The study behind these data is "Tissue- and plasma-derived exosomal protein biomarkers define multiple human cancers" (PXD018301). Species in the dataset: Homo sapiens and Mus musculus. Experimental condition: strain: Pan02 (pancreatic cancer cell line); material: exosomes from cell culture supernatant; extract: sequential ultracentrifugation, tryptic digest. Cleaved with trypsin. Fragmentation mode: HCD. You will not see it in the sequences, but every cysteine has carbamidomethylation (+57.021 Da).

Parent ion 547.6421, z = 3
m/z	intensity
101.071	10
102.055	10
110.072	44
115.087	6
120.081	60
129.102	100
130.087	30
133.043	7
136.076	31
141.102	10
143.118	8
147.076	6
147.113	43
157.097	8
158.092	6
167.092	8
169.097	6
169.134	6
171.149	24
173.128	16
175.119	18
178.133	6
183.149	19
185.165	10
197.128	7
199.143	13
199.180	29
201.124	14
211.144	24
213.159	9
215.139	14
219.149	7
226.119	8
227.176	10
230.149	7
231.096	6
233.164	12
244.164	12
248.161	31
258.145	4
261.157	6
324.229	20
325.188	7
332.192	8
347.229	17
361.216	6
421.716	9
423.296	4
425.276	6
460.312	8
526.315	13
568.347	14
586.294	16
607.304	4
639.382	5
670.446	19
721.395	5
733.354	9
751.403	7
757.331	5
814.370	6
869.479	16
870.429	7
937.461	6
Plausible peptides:
1) ISGGRDFHTPIIVTK: confident, 99%
PTMs: none; Chemical formula: C74H121N21O21; Calculated mass: 1639.9046 Da; Mass error: -0.1 ppm; Intensity explained: 48%; Bonds covered: 9 of 14; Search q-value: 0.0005; Source protein: PDZ and LIM domain protein 2 (Pdlim2, Q8R1G6); Taxon: Mus musculus; Neutral mass: 1639.904 Da; Order taken from the database: I1-S2, G4-D6, F7-H8, P10-I11
Fragment assignments: y1-18 = 129.10 | F immonium = 120.08 | H immonium = 110.07 | y1 = 147.11 | y2 = 248.16 | y1-17 = 130.09 | internal PII = 324.23 | y6 = 670.45 | y3 = 347.23 | a2 = 173.13 | b6 = 586.29 | b2 = 201.12 | y4 = 460.31 | a3 = 230.15 | b8 = 870.43 | internal TPII = 425.28 | internal PIIV = 423.30 | b3 = 258.15